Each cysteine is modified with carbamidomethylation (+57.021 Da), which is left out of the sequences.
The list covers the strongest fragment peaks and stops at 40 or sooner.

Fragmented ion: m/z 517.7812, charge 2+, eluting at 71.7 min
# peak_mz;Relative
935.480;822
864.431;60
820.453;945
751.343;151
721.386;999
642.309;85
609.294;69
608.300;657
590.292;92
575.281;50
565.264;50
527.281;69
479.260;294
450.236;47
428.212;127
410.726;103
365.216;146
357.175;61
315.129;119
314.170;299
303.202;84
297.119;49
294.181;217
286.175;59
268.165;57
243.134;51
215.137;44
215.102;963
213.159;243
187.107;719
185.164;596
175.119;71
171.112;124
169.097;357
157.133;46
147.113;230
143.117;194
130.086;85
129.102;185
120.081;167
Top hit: VDVLENAFK (confidence 0.99)
Formula: C47H75N11O15
Theoretical neutral mass: 1033.5444 Da
Backbone bonds with an ion: 8 of 8
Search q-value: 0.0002
Protein: C2 domain-containing protein (AXG93_1783s1160, A0A176VCT9)
Species: Marchantia polymorpha
Stretches of unproven order: none
Interpreted peaks: imm(F) at 120.081 | y1-H2O at 129.102 | y1-NH3 at 130.086 | y1 at 147.113 | internal VL-CO at 185.164 | a2 at 187.107 | internal VL at 213.159 | b2 at 215.102 | internal LE-CO at 215.137 | internal LE at 243.134 | a3 at 286.175 | y2 at 294.181 | internal ENA-H2O at 297.119 | b3 at 314.170 | internal ENA at 315.129 | internal LEN at 357.175 | y3 at 365.216 | y7²⁺ at 410.726 | internal LENA at 428.212 | y4 at 479.260 | y5-H2O at 590.292 | y5 at 608.300 | y6 at 721.386 | y7 at 820.453 | y8 at 935.480

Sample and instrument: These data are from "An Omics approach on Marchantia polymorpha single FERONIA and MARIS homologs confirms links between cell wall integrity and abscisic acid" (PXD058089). Sample species: Marchantia polymorpha. The sample: run type: fraction series; material: thallus with rhizoids; pooled conditions: Tak-1, Tak-2, Mpfer-1, Mpmri-1; extract: strong cation exchange fractionation; fraction: SCX fraction 6. The proteins had been digested by trypsin. Spectra from Q Exactive Plus, fragmentation method HCD.